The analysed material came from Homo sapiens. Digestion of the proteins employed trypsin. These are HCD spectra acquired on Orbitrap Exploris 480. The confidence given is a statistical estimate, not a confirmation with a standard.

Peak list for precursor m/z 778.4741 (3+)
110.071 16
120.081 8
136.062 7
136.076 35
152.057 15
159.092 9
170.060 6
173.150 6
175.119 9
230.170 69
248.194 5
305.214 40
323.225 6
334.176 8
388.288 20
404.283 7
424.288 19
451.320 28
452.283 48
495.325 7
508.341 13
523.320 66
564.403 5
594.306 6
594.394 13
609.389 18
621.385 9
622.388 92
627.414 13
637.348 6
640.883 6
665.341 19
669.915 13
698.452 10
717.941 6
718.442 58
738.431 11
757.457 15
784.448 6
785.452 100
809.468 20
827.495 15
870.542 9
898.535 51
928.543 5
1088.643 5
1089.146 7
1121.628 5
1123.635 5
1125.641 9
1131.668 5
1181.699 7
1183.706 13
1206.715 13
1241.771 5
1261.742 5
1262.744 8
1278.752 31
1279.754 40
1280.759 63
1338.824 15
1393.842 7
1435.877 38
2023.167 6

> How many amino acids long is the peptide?
13 residues.

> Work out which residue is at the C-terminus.
K (lysine).

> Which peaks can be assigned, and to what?
451.32 (y1) | 508.34 (y2) | 609.39 (y3) | 738.43 (y4) | 809.47 (y5) | 1241.77 (y6) | 621.39 (y6++) | 1338.82 (y7) | 669.92 (y7++) | 1435.88 (y8) | 718.44 (y8++) | 452.28 (b1) | 523.32 (b2) | 622.39 (b3) | 785.45 (b4) | 898.54 (b5) | 424.29 (a1) | 495.33 (a2) | 594.39 (a3) | 757.46 (a4) | 870.54 (a5) | 334.18 (AVY internal) | 627.41 (PPK[TMTpro] internal) | 698.45 (PPK[TMTpro]A internal) | 827.50 (PPK[TMTpro]AE internal) | 928.54 (PPK[TMTpro]AET internal) | 120.08 (imm F) | 136.08 (imm Y) | 305.21 (whole tag)

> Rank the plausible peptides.
1) [TMTpro]-FAVYLPPK[TMTpro]AETGK[TMTpro] | 0.99

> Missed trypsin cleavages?
No cut occurred after K8, so the count is 1.